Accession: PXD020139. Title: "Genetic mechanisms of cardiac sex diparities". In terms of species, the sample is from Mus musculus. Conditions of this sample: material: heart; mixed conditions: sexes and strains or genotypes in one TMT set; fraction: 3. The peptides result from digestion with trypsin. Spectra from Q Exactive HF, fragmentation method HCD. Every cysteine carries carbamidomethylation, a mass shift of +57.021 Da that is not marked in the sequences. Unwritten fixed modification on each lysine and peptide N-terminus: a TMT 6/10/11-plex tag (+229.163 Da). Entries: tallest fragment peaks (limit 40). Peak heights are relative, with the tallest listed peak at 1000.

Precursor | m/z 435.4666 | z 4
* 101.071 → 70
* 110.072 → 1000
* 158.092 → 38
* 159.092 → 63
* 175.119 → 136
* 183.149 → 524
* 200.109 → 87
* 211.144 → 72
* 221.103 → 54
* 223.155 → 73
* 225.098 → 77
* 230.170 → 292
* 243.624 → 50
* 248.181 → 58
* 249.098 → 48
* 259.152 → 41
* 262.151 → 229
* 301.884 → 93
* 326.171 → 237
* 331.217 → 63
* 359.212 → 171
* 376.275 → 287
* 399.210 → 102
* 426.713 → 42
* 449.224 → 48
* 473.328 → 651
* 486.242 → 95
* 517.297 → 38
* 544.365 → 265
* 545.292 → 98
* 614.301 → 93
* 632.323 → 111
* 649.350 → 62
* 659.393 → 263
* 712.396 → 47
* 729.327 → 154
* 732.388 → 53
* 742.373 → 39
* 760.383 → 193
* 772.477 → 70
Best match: EWSQHIN[Deamidated]GASHSR
Estimated confidence: 99%
Modified residues: deamidation on N7
Chemical formula: C71[13C]4H112N23[15N]O24
Error: -0.7 ppm
Bond coverage: 11 of 12
Taxon: Mus musculus
Matched peaks: 110.072 (imm(H)) | 230.170 (tag ion) | 262.151 (y2) | 760.383 (b4) | 359.212 (b1) | 729.327 (y7) | 175.119 (y1) | 632.323 (b3) | 399.210 (y3) | 545.292 (b2) | 486.242 (y4) | 614.301 (y6) | 200.109 (y3 2+) | 225.098 (int(SH)) | 101.071 (imm(Q)) | 331.217 (a1) | 159.092 (imm(W)) | 732.388 (a4) | 243.624 (y4 2+) | 449.224 (b5 2+) | 742.373 (b4-H2O) | 517.297 (a2) | 158.092 (y1-NH3)